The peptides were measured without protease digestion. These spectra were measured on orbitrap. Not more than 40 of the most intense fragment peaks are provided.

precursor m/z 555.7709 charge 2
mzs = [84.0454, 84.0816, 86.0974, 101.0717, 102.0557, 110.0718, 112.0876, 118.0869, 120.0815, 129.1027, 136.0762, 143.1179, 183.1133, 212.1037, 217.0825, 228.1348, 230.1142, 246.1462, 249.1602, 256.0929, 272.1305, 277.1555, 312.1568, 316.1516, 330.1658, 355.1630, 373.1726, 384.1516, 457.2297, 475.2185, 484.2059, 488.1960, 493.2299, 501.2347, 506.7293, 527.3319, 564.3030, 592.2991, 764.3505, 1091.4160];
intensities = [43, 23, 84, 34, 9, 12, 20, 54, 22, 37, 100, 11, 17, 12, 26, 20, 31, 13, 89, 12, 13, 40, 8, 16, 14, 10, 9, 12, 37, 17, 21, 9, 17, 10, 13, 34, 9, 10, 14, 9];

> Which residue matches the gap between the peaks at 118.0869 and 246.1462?
A difference of 128.0593 is observed; it matches glutamine (Q), residue mass 128.0586.

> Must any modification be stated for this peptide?
No, none to report.

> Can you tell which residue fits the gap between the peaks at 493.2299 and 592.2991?
Here the gap is 99.0692, a match for valine (V) with its residue mass of 99.0684.

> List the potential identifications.
#1 YLSEVGDTQV | 99%

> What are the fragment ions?
ion	m/z
imm. E-H2O	84.0454
imm. L/I	86.0974
imm. Q	101.0717
imm. E	102.0557
y1	118.0869
imm. Y	136.0762
int. TQ-H2O	212.1037
int. SE	217.0825
y2-H2O	228.1348
int. TQ	230.1142
y2	246.1462
a2	249.1602
b2	277.1555
int. SEV	316.1516
y3-NH3	330.1658
int. SEVG	373.1726
b4-H2O	475.2185
b4	493.2299
y5-H2O	501.2347
a5	564.3030
b5	592.2991
b7	764.3505